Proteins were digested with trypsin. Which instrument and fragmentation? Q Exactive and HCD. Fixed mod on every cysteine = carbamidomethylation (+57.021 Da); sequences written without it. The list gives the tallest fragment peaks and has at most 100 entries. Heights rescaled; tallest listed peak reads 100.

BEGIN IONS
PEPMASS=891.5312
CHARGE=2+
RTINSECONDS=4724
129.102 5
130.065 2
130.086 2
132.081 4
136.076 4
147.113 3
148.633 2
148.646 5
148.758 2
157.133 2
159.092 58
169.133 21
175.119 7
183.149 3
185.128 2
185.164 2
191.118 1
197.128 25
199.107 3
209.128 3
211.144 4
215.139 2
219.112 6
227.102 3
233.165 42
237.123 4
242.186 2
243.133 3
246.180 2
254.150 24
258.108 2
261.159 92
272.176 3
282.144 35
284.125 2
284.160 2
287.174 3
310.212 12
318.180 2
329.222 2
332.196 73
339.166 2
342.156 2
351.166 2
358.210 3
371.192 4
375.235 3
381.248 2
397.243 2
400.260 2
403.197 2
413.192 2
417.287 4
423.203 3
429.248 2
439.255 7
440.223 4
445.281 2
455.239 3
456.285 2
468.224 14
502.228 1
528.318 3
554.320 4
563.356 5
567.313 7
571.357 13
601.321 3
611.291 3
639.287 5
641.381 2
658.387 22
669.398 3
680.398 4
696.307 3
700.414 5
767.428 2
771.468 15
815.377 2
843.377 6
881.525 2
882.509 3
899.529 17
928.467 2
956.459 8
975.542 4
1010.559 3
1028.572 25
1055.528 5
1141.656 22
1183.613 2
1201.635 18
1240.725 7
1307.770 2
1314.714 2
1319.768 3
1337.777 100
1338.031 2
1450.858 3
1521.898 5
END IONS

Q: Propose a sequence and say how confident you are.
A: IFALPVIEQISPVLSR
Conf.: 99%

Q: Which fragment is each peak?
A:
157.133	int(AL-28)
169.133	int(PV-28)
175.119	y1
183.149	int(LP-28)
185.128	int(AL)
191.118	int(FA-28)
197.128	int(PV)
211.144	int(LP)
215.139	int(IE-28)
219.112	int(FA)
233.165	a2
243.133	int(IE)
258.108	int(EQ)
261.159	b2
284.160	int(SPV)
310.212	int(LPV)
332.196	b3
358.210	y3-17
371.192	int(IEQ)
375.235	y3
381.248	int(ALPV)
397.243	int(ISPV)
417.287	a4
429.248	int(FALP)
439.255	int(PVIE)
445.281	b4
567.313	int(PVIEQ)
571.357	y5
658.387	y6
669.398	y12^2+
680.398	int(PVIEQI)
771.468	y7
881.525	y8-18
899.529	y8
1010.559	y9-18
1028.572	y9
1141.656	y10
1240.725	y11
1319.768	y12-18
1337.777	y12
1450.858	y13
1521.898	y14